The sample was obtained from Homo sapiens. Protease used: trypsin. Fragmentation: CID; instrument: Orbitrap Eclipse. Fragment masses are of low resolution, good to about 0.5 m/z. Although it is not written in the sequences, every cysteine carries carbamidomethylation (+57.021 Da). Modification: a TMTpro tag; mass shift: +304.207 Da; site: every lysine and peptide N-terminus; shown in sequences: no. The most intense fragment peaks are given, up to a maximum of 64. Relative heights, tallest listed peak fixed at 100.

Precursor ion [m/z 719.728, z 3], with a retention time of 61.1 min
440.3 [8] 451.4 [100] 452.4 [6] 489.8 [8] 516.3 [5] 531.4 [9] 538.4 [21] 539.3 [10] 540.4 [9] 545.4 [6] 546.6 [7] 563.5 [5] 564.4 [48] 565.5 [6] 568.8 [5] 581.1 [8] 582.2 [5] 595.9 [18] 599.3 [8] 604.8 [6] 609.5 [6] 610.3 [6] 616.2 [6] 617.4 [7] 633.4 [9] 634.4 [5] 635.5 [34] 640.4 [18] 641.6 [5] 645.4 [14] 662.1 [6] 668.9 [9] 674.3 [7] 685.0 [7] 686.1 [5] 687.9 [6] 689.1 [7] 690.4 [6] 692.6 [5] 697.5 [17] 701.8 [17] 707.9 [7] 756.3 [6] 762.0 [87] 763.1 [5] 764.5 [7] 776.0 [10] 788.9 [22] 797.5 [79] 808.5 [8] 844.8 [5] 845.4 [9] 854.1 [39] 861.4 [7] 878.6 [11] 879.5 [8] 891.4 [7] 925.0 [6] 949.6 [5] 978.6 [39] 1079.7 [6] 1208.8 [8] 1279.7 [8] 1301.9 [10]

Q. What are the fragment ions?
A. 451.4 -> y1 +K | 564.4 -> y2 +L | 635.5 -> y3 +A | 764.5 -> y4 +E | 878.6 -> y5 +N | 949.6 -> y6 +A | 808.5 -> b4 | 978.6 -> b6 +AV | 489.8 -> b6++ | 1079.7 -> b7 +T | 1208.8 -> b8 +E | 1279.7 -> b9 +A | 697.5 -> b10++ +N | 762.0 -> b11++ +E | 797.5 -> b12++ +A | 854.1 -> b13++ +L | 617.4 -> y3-H2O | 545.4 -> b2-NH3 | 595.9 -> b8-H2O++ | 452.4 -> y1 M+1 | 565.5 -> y2 M+1

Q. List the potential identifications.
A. EQM[+15.9949]VAVTEANEALK, near certain, 99%

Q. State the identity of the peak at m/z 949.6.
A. m/z: 949.6 | Ion: y6 | Description: the last 6 residues (ANEALK), charge 1+

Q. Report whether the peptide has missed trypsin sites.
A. None present.

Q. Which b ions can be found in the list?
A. b4, b6, b7, b8, b9, b10, b11, b12 and b13.

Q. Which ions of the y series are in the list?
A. y1, y2, y3, y4, y5 and y6.